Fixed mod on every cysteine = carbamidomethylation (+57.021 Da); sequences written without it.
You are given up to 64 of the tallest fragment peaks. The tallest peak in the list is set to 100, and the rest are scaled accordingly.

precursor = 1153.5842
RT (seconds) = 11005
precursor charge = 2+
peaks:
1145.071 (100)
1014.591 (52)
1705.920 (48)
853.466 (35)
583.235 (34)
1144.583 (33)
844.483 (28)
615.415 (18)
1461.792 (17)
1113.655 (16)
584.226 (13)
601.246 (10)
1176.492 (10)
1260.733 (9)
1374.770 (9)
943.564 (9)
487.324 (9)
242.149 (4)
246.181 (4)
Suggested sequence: QLEDDPFSNFVAVNDKGAIVK (confidence 0.99)
Mods: none; Formula: C103H160N26O34; Error: -2.2 ppm; Explained intensity: 100%; Bond coverage: 12 of 20; Source protein: 30S ribosomal protein S1 (rpsA, Q88M03); Residues: 453-473; Organism: Pseudomonas putida; Measured neutral mass: 2305.154 Da
Assigned peaks: 246.18: y2+, 487.32: y5+, 615.42: y6+, 844.48: y8+, 943.56: y9+, 1014.59: y10+, 1113.66: y11+, 1260.73: y12+, 1374.77: y13+, 1461.79: y14+, 1705.92: y16+, 853.47: y16++, 242.15: b2+, 601.25: b5+, 583.24: b5-H2O+, 584.23: b5-NH3+, 1176.49: b10-NH3+, 1144.58: precursor-H2O++, 1145.07: precursor-NH3++

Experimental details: The sample comes from Pseudomonas putida KT2440. The sample: strain: PaW85 (KT2440 isogenic); material: whole cells; genotype: truA deletion; medium: M9 glucose + casamino acids; time: mid-log phase. Enzyme used for proteolysis: trypsin. Analysis was carried out on LTQ Orbitrap XL.